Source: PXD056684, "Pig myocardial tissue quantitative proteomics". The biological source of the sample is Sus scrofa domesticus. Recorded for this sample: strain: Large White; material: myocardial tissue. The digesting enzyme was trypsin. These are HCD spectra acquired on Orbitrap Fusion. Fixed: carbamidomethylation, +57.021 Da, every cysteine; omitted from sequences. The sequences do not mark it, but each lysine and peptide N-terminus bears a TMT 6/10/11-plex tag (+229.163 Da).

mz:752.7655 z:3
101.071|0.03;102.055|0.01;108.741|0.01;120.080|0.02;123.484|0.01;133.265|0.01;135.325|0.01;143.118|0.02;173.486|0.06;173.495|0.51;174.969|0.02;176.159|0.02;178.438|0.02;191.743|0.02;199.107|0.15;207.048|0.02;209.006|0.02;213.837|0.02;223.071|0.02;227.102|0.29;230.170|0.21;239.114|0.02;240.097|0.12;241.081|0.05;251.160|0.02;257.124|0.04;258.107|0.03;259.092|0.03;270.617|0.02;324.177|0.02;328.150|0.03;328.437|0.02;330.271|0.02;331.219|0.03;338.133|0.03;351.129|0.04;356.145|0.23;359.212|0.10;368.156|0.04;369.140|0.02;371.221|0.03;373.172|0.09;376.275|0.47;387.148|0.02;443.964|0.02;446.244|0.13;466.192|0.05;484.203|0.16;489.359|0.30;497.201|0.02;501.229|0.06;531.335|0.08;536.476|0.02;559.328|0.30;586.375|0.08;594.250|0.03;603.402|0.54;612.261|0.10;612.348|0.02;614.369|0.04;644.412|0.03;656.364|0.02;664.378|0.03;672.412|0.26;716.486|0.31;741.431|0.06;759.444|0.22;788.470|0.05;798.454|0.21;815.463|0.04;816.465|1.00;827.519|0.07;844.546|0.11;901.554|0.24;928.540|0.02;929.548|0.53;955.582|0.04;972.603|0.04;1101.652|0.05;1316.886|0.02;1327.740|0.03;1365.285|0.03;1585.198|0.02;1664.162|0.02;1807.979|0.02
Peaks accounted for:
mz,ion
101.07,imm Q
102.06,imm E
199.11,int. PE-CO
227.10,int. PE
230.17,whole tag
240.10,int. EQ-H2O
241.08,int. EE-H2O
257.12,int. QQ
258.11,int. EQ
259.09,int. EE
331.22,a1+
338.13,int. PEE-H2O
356.15,int. PEE
359.21,b1+
369.14,int. EEQ-H2O
376.28,y1+
387.15,int. EEQ
446.24,b2+
484.20,int. PEEQ
489.36,y2+
531.34,a3+
559.33,b3+
586.38,y3-NH3+
603.40,y3+
612.26,int. PEEQQ
664.38,y9++
672.41,b4+
716.49,y4+
741.43,b5-H2O+
759.44,b5+
788.47,a6+
798.45,b6-H2O+
816.47,b6+
827.52,y5-NH3+
844.55,y5+
901.55,a7+
929.55,b7+
955.58,y6-NH3+
972.60,y6+
1101.65,y7+
1327.74,y9+
Proposed sequence: ESLLSGIPEEQQLNLK (confidence 0.99)
Modifications: only the fixed ones
Formula: C94[13C]8H172N22[15N]2O32
Mass error: -1.4 ppm
Cleavages seen: 14 of 15
Observed mass: 2255.275 Da